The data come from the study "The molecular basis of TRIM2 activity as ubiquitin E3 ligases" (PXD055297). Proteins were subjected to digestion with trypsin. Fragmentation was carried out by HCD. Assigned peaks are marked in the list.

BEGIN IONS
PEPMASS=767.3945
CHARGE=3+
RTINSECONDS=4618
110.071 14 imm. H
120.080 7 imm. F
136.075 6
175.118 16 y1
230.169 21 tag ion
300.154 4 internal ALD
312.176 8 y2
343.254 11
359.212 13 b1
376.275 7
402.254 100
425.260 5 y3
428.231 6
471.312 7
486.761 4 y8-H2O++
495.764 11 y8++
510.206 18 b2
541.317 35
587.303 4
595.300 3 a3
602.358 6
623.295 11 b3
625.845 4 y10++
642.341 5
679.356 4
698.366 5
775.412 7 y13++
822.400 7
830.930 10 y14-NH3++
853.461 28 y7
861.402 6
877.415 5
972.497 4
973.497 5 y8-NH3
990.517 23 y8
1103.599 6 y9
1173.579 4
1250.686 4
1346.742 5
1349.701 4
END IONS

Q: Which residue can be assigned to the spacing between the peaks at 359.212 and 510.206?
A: The step is 150.994; cysteine (C) with trioxidation has residue mass 150.994 and matches it.

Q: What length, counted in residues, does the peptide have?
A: Residues: 17.

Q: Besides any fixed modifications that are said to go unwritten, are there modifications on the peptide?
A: Modified: yes (a TMT 6/10/11-plex tag on the N-terminus and trioxidation on C2).

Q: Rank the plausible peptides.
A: {"(tmt)-EC(triox)LQALDFLHSNQVIHR": "90%"}

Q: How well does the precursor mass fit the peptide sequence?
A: The error is +1.5 ppm relative to the theoretical m/z of 767.3933.

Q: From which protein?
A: Serine/threonine-protein kinase PAK 3 (PAK3, O75914, Homo sapiens), residues 385 to 401; it is shared, with other genes numbering 1.

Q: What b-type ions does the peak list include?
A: b1, b2 and b3.

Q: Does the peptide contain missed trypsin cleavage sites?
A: None present.